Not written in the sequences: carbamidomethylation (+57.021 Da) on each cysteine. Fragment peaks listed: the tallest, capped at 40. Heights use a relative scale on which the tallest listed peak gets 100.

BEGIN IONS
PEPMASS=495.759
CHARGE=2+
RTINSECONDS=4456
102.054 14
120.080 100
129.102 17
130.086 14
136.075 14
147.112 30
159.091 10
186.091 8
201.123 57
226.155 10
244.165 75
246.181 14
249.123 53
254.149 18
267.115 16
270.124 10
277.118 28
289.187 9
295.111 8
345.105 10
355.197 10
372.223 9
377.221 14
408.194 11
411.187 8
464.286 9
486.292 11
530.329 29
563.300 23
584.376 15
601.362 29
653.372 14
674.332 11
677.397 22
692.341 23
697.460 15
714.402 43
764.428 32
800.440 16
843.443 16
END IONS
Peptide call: FELDIEPK (prob. 0.99)
Mods: none | Formula: C46H71N9O15 | Matched intensity: 48% | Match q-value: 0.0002 | From protein: Membralin (TMEM259, Q4ZIN3) | Location: 170-177 | Protein's organism: Homo sapiens | Neutral mass: 989.503 Da | Stretches of unproven order: L3-D4, I5-E6
Annotated peaks: imm(F) = 120.080, y2 = 244.165, a2 = 249.123, y6 = 714.402, y1 = 147.112, b2 = 277.118, y1-H2O = 129.102, y7 = 843.443, imm(E) = 102.054, y1-NH3 = 130.086, y4 = 486.292, y3-H2O = 355.197, y2-H2O = 226.155

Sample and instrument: Material from Homo sapiens was analysed. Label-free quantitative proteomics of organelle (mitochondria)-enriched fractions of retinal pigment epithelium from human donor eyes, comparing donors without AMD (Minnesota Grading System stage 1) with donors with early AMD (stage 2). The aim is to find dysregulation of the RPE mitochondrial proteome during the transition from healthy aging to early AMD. The sample: material: retinal pigment epithelium, organelle-enriched fraction; clinical group: no AMD (Minnesota Grading System stage 1). The peptides come from proteins digested with trypsin. The spectra were recorded on Orbitrap Fusion Lumos.